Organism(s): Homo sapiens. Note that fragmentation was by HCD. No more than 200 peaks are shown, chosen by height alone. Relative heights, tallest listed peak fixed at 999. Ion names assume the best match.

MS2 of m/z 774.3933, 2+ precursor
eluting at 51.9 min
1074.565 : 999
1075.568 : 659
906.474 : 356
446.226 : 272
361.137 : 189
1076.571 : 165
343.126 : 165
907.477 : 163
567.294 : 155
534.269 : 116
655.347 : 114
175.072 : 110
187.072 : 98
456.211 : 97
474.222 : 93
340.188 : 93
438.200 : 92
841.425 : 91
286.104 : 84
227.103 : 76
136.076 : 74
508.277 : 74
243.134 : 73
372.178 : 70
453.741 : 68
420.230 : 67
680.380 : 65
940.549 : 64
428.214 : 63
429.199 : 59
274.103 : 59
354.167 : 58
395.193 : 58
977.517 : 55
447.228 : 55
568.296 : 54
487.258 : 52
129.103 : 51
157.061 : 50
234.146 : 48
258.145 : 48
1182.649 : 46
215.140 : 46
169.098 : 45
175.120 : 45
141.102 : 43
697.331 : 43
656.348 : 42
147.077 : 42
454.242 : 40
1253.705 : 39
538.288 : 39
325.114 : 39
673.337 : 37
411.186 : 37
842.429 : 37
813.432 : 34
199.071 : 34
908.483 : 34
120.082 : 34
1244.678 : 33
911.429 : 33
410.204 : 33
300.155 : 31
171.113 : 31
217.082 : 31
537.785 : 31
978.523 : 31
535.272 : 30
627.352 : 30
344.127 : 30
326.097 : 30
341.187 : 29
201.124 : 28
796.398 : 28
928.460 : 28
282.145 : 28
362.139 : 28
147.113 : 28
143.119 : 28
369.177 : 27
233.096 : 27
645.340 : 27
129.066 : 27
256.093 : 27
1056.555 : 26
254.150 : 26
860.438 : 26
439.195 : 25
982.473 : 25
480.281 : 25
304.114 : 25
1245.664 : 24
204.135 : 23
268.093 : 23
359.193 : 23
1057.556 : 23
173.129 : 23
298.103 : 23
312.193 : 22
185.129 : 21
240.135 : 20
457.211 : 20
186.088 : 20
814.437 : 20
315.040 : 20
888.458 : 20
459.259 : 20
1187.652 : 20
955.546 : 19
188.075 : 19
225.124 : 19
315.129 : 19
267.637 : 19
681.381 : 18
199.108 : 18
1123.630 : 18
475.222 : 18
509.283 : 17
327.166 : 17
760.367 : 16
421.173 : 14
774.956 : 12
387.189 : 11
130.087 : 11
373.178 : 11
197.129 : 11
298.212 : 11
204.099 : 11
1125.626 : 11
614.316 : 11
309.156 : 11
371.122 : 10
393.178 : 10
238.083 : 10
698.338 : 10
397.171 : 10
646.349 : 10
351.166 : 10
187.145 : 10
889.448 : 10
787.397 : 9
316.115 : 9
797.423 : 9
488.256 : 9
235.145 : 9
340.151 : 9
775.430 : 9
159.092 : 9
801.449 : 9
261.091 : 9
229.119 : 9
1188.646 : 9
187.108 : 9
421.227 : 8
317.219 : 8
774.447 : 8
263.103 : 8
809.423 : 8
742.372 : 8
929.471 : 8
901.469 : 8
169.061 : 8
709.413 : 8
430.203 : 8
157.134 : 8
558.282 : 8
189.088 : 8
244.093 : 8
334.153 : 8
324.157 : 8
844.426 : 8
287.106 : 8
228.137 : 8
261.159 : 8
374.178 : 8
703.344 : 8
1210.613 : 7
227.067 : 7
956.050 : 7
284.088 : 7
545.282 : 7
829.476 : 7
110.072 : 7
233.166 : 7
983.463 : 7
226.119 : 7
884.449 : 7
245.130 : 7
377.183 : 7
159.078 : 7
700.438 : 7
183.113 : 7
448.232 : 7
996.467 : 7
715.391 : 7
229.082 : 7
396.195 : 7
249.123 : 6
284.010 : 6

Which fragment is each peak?
120.082: F immonium, 129.103: y1-H2O+, 130.087: y1-NH3+, 141.102: int(PA-CO), 143.119: int(GL-CO), 147.077: a2+, 147.113: y1+, 157.061: b2-H2O+, 159.078: int(EG-CO), 159.092: W immonium, 169.061: int(EG-H2O), 169.098: int(PA), 171.113: int(GL), 175.072: b2+, 187.072: int(EG), 188.075: int(EG) M+1, 189.088: int(SE-CO), 199.071: int(SE-H2O), 199.108: int(PE-CO), 215.140: int(EI-CO), 217.082: int(SE), 225.124: int(EI-H2O), 227.103: int(PE), 233.166: int(IF-CO), 234.146: y2+, 243.134: int(EI), 256.093: int(SEG-H2O), 261.159: int(IF), 274.103: int(SEG), 282.145: int(EGL-H2O), 286.104: b3-H2O+, 287.106: b3-H2O+ M+1, 300.155: int(EGL), 304.114: b3+, 334.153: int(FW), 340.188: int(PEI), 343.126: b4-H2O+, 344.127: b4-H2O+ M+1, 361.137: b4+, 362.139: b4+ M+1, 387.189: int(SEGL), 395.193: int(PAPE), 396.195: int(PAPE) M+1, 420.230: y3+, 446.226: a5+, 447.228: a5+ M+1, 448.232: a5+ M+2, 453.741: y7++, 454.242: y7++ M+1, 456.211: b5-H2O+, 457.211: b5-H2O+ M+1, 474.222: b5+, 475.222: b5+ M+1, 487.258: int(PEIF), 508.277: int(PAPEI), 509.283: int(PAPEI) M+1, 534.269: int(IFWS), 535.272: int(IFWS) M+1, 537.785: y9++, 538.288: y9++ M+1, 567.294: y4+, 568.296: y4+ M+1, 655.347: int(PAPEIF), 656.348: int(PAPEIF) M+1, 673.337: int(PEIFW), 680.380: y5+, 681.381: y5+ M+1, 760.367: int(PEIFWS), 809.423: y6+, 888.458: y7-H2O+, 889.448: y7-NH3+, 906.474: y7+, 907.477: y7+ M+1, 908.483: y7+ M+2, 977.517: y8+, 978.523: y8+ M+1, 1056.555: y9-H2O+, 1057.556: y9-H2O+ M+1, 1074.565: y9+, 1075.568: y9+ M+1, 1076.571: y9+ M+2, 1187.652: y10+, 1188.646: y10+ M+1, 1244.678: y11+

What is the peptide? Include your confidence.
SSEGLPAPEIFWSK
How sure: confident
Alternative assignments: none in contention

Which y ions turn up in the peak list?
y1, y2, y3, y4, y5, y6, y7, y8, y9, y10 and y11.

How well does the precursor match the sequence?
The expected m/z is 774.3907, making the error +3.4 ppm.

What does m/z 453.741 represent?
The ion observed at m/z 453.741 is y7++. It represents the last 7 residues (PEIFWSK), charge 2+.

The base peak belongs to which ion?
The peak at m/z 1074.565 is y9+: the last 9 residues (PAPEIFWSK), charge 1+.